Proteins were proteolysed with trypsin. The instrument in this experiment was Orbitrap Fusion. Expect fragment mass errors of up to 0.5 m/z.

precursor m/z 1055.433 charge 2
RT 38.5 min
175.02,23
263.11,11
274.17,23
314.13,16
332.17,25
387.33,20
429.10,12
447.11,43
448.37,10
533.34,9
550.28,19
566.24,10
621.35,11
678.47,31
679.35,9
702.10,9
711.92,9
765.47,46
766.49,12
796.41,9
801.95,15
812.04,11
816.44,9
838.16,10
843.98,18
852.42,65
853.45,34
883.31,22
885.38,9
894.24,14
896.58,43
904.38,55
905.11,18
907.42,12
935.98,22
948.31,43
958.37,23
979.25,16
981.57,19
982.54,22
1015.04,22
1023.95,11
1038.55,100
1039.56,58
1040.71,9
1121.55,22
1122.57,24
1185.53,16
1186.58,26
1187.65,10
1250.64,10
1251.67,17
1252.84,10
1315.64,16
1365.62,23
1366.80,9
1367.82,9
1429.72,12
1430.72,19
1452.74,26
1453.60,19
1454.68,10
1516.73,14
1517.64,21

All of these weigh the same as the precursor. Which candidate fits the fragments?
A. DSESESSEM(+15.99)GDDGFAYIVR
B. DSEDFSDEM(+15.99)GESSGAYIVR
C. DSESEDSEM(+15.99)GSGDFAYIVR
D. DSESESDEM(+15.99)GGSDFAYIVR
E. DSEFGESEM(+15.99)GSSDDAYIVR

Answer B: DSEDFSDEM(+15.99)GESSGAYIVR. How many b and y ions does each candidate match? 6 for A, 16 for B, 7 for C, 7 for D and 8 for E.

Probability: 99%
Peak annotations: y2 (274.17), y3 (387.33), y4 (550.28), y5 (621.35), y6 (678.47), y7 (765.47), y8 (852.42), y9 (981.57), y10 (1038.55), y11 (1185.53), y13 (1429.72), y14 (1516.73), b3 (332.17), b4 (447.11), b7 (796.41), y4-17 (533.34), b3-18 (314.13), b4-18 (429.10), b8-18 (907.42), a5 (566.24), a2 or y1 (175.02), y6 13C (679.35), y7 13C (766.49), y8 13C (853.45), y10 13C (1039.56)